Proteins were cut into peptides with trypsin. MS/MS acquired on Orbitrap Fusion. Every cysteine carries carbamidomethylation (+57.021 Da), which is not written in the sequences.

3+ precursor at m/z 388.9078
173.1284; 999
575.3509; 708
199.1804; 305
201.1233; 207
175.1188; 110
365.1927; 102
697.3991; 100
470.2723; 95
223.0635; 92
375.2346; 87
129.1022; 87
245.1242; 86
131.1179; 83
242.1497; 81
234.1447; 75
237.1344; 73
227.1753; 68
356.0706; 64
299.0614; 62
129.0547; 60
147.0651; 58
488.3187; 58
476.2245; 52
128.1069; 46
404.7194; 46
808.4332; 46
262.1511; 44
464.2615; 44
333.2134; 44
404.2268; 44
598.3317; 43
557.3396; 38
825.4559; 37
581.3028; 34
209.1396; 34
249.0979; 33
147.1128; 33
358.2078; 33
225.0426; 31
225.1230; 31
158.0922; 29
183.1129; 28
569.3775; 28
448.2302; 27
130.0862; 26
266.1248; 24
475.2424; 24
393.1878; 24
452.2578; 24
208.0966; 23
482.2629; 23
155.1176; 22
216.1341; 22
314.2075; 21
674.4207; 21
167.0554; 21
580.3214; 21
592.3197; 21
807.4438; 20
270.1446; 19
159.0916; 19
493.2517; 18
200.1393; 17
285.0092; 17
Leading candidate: LILQVQHVSK
Estimated probability: 0.50
Other candidates: LLLQVQHVSK (confidence 0.50)
Neutral mass: 1163.702 Da
Ion assignments (top candidate):
m/z 129.10: y1-H2O
m/z 130.09: y1-NH3
m/z 147.11: y1
m/z 199.18: a2
m/z 216.13: y2-H2O
m/z 227.18: b2
m/z 234.14: y2
m/z 333.21: y3
m/z 365.19: int VQH
m/z 404.23: y7-H2O^2
m/z 404.72: y7-NH3^2
m/z 452.26: y4-H2O
m/z 464.26: int VQHV
m/z 470.27: y4
m/z 493.25: int QVQH
m/z 580.32: y5-H2O
m/z 581.30: y5-NH3
m/z 598.33: y5
m/z 697.40: y6
m/z 807.44: y7-H2O
m/z 808.43: y7-NH3
m/z 825.46: y7